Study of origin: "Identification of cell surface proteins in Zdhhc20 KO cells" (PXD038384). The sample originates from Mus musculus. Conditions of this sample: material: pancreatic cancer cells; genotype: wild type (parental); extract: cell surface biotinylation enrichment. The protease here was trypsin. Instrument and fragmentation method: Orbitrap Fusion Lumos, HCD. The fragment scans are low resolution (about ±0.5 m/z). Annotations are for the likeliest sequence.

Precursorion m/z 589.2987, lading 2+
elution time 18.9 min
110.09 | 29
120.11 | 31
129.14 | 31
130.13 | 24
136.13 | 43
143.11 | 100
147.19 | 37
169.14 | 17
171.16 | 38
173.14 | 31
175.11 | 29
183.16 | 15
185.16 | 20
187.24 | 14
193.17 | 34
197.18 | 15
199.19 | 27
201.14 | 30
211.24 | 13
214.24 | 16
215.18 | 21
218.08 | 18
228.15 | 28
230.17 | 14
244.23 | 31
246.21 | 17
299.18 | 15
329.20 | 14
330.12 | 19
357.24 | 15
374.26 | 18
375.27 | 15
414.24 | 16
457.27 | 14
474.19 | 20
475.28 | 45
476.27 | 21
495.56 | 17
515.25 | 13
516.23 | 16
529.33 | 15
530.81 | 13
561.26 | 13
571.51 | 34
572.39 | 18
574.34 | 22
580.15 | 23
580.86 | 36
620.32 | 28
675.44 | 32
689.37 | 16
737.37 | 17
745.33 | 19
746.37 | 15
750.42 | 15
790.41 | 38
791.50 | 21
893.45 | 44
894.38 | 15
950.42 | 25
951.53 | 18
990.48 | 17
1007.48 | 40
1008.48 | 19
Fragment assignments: y1 147.19; y2 246.21; y3 374.26; y4 475.28; y5 574.34; y6 675.44; y7 790.41; y8 893.45; y9 1007.48; b2 171.16; y1-H2O 129.14; y2-H2O 228.15; y3-NH3 357.24; y4-H2O 457.27; y9-NH3 990.48; a2 143.11; y7 iso1 791.50; y8 iso1 894.38; y9 iso1 1008.48
Putative peptide: GLNCDTVTQVK, confident
Formula: C48H84N14O18S
Theoretical neutral mass: 1176.5809 Da
Error: +1.7 ppm
Explained intensity: 39%
Bond coverage: 9 of 10
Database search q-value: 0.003
From protein: Plexin-A1 (Plxna1, P70206)
Order taken from the database: G1-L2